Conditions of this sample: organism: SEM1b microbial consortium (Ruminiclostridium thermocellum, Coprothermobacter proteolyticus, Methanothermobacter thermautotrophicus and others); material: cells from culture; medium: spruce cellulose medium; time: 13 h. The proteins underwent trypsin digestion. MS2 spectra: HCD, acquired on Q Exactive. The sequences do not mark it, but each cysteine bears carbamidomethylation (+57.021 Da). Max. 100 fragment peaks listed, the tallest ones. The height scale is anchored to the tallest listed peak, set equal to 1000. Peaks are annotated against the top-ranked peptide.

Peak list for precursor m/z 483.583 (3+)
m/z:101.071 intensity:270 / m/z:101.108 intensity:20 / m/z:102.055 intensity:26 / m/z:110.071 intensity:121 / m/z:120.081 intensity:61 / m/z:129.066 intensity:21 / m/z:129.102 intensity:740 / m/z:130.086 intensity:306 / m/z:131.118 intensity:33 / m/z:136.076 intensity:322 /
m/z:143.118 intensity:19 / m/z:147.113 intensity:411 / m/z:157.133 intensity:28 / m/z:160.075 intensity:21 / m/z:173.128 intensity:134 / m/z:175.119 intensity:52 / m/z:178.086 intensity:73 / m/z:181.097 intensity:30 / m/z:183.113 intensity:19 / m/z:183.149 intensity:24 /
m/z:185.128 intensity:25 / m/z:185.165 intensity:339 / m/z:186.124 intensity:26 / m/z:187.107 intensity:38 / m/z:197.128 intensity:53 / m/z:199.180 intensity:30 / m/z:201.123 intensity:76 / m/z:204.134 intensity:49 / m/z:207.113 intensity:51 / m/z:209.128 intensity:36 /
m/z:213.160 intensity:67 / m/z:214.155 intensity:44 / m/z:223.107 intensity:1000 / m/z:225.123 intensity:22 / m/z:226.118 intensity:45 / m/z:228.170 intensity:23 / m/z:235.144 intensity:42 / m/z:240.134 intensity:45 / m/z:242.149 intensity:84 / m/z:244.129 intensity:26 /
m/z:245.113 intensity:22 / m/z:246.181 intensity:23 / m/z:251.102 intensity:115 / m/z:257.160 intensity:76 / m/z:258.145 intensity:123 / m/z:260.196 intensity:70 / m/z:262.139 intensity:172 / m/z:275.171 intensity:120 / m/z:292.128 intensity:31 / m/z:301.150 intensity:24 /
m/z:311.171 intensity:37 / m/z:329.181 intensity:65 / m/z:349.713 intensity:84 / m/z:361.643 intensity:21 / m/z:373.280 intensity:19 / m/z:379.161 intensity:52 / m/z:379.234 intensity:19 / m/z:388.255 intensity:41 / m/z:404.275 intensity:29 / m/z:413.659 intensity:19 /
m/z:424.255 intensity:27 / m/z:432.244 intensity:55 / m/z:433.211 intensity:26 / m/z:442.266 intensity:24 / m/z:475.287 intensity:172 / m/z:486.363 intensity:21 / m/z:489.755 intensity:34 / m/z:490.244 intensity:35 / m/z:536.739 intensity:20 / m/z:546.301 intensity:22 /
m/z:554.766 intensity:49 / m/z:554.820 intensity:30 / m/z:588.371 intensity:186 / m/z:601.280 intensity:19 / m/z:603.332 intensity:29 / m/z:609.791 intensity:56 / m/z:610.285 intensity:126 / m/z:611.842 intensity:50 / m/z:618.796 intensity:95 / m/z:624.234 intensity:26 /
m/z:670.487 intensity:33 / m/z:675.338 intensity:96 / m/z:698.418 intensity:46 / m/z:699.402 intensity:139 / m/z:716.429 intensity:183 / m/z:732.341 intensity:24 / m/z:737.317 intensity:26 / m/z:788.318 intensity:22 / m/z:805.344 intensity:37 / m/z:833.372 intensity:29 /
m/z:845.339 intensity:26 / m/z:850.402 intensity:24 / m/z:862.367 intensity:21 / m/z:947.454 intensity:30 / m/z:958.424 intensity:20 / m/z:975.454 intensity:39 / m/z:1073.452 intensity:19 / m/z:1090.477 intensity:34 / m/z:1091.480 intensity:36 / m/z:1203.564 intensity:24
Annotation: 129.102 y1-H2O, 147.113 y1, 185.165 a2, 130.086 y1-NH3, 101.071 Imm-Q, 262.139 y2, 610.285 y10-NH3(2+), 675.338 y11(2+), 618.796 y10(2+), 213.160 b2, 120.081 Imm-F, 609.791 y10-H2O(2+), 432.244 y4, 554.766 y9(2+), 490.244 y8(2+), 244.129 y2-H2O, 102.055 Imm-E, 245.113 y2-NH3, 101.108 Imm-K
Sequences that fit: {"VLQEFREDGIDK": "99%"}
Mods: none | Calculated mass: 1447.7307 Da | Bond coverage: 7 of 11 | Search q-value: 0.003 | Protein's organism: Acetivibrio thermocellus | Neutral mass: 1447.727 Da